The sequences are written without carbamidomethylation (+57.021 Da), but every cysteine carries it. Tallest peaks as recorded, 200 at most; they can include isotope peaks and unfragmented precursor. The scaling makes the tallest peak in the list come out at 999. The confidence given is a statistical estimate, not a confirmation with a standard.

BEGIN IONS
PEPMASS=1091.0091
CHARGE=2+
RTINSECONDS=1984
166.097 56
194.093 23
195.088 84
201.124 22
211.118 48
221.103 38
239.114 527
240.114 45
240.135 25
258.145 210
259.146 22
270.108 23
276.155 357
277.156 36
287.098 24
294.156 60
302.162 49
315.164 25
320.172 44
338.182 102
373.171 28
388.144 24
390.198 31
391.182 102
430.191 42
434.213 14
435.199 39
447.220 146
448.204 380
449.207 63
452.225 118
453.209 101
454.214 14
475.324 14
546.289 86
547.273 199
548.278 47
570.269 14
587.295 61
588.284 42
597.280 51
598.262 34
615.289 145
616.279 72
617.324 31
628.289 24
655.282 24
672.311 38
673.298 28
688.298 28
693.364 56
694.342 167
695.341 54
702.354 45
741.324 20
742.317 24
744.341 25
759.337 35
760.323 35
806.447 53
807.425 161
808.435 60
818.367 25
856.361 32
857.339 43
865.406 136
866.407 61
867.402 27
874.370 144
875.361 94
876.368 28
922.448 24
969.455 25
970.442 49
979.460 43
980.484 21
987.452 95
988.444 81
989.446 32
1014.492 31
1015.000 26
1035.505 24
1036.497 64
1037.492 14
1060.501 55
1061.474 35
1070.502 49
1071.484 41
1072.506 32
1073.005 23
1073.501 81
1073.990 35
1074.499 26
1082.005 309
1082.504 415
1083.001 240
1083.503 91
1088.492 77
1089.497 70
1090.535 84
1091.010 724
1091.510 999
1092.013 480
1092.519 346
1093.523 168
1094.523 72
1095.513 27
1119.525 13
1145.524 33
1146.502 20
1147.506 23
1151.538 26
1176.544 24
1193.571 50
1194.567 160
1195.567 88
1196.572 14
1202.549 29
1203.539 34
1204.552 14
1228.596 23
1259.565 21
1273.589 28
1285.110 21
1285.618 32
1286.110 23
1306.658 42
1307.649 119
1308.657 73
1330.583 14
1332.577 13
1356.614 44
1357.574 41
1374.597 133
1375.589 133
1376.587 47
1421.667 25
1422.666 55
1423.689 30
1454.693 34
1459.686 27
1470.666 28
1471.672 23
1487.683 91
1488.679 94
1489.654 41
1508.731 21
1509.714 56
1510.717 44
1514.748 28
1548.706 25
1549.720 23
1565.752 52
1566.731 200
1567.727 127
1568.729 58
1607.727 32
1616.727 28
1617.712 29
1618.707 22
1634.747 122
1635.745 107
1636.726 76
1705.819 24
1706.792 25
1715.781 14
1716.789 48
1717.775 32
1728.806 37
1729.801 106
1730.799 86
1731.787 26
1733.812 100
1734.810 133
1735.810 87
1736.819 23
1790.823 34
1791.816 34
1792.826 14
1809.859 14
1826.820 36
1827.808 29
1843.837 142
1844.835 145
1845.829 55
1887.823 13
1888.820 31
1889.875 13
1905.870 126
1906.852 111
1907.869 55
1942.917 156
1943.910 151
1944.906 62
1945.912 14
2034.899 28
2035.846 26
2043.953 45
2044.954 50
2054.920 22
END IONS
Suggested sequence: HTVNYGSDLTGGGDLFVGN[Deamidated]EK [99%]
Calculated mass: 2180.0022 Da; Error: +0.7 ppm; Matched intensity: 77%; Protein match: Keratin, type I cytoskeletal 20 (KRT20, P35900); Protein positions: 51-71; Organism: Homo sapiens; Observed mass: 2180.004 Da; Stretches of unproven order: none
Peak annotations: 276.16 y2, 391.18 y3, 448.20 y4, 547.27 y5, 694.34 y6, 807.43 y7, 922.45 y8, 1036.50 y10, 1194.57 y12, 1307.65 y13, 1422.67 y14, 1509.71 y15, 1566.73 y16, 1729.80 y17, 865.41 y17^2, 1843.84 y18, 1942.92 y19, 2043.95 y20, 239.11 b2, 338.18 b3, 452.23 b4, 615.29 b5, 672.31 b6, 759.34 b7, 874.37 b8, 987.45 b9, 1088.49 b10, 1145.52 b11, 1202.55 b12, 1259.57 b13, 1374.60 b14, 1487.68 b15, 744.34 b15^2, 1634.75 b16, 1733.81 b17, 1790.82 b18, 1905.87 b19, 2034.90 b20, 258.15 y2-18, 373.17 y3-18, 430.19 y4-18, 1176.54 y12-18, 1548.71 y16-18, 1826.82 y18-17, 221.10 b2-18, 320.17 b3-18, 434.21 b4-18, 435.20 b4-17, 597.28 b5-18, 598.26 b5-17, 655.28 b6-17, 741.32 b7-18, 742.32 b7-17, 856.36 b8-18, 857.34 b8-17, 969.46 b9-18, 1070.50 b10-18, 1071.48 b10-17, 1357.57 b14-17, 1470.67 b15-17, 1616.73 b16-18, 1716.79 b17-17, 1888.82 b19-17, 211.12 a2, 587.30 a5, 1060.50 a10, 1459.69 a15, 1705.82 a17, 1082.01 parent-18^2, 1091.01 parent^2, 201.12 int(TV), 287.10 int(GGGD), 315.16 int(TVN), 259.15 y2-18 M+1, 277.16 y2 M+1, 449.21 y4 M+1, 548.28 y5 M+1, 695.34 y6 M+1, 808.44 y7 M+1, 1037.49 y10 M+1, 1082.50 parent-18^2 M+1, 1083.00 parent-18^2 M+2, 1083.50 parent-18^2 M+3, 1089.50 b10 M+1, 1091.51 parent^2 M+1, 1092.01 parent^2 M+2, 1092.52 parent^2 M+3, 1195.57 y12 M+1, 1196.57 y12 M+2, 1308.66 y13 M+1, 1375.59 b14 M+1, 1376.59 b14 M+2, 1471.67 b15-17 M+1, 1488.68 b15 M+1, 1510.72 y15 M+1, 1549.72 y16-18 M+1, 1567.73 y16 M+1, 1568.73 y16 M+2, 1635.75 b16 M+1, 1730.80 y17 M+1, 1734.81 b17 M+1, 1735.81 b17 M+2, 1736.82 b17 M+3, 1791.82 b18 M+1, 1792.83 b18 M+2, 1827.81 y18-17 M+1, 1844.84 y18 M+1, 1845.83 y18 M+2, 1943.91 y19 M+1, 1944.91 y19 M+2, 1945.91 y19 M+3, 2044.95 y20 M+1

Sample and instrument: Species: Homo sapiens. Sample conditions: run type: fraction series; strain: MHCC97H; material: cells; health: hepatocellular carcinoma; method: Q Exactive, data-dependent LC-MS/MS; fraction: fraction 1. Fragmentation by HCD.